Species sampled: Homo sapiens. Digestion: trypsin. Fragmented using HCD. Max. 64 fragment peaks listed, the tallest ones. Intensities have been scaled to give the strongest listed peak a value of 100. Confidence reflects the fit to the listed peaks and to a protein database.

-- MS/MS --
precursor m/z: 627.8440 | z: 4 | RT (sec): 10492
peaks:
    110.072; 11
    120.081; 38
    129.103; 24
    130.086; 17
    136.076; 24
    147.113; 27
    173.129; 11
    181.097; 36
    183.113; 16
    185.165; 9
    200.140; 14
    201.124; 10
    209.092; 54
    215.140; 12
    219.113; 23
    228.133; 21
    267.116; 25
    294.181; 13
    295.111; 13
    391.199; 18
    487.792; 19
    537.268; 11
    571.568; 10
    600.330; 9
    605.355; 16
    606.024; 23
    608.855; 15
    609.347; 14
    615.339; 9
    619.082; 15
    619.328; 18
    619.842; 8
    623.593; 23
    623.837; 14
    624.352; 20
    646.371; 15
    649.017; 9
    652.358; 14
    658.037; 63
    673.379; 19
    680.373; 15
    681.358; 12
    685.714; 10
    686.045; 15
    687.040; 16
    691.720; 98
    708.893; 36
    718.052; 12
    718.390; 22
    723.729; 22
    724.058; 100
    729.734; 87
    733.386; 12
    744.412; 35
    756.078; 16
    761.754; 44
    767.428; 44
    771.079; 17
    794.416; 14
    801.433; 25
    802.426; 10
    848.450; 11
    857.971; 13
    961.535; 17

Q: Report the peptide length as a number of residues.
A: 22 residues in total.

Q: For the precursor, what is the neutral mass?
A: Neutral mass: 2507.347 Da; formula: (m/z − 1.00728) × 4.

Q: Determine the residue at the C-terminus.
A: Lysine, i.e. K.

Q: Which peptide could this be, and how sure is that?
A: [Gln->pyro-Glu]-QPLNTTRINAAEIESRVRELSK
Conf.: 0.99

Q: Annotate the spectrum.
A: 691.720 (y18^3+); 729.734 (y19^3+); 658.037 (y17^3+); 209.092 (b2); 767.428 (y20^3+); 181.097 (a2); 708.893 (y12^2+); 744.412 (y13^2+); 147.113 (y1); 801.433 (y14^2+); 129.103 (y1-18); 623.593 (precursor-17^4+); 228.133 (int(LN)); 624.352 (y16^3+); 487.792 (y8^2+); 673.379 (y11^2+); 130.086 (y1-17); 183.113 (int(LS-18)); 608.855 (y10^2+); 794.416 (b7); 200.140 (int(LN-28)); 294.181 (a3); 857.971 (y15^2+); 537.268 (b5); 173.129 (int(LS-28)); 201.124 (int(LS))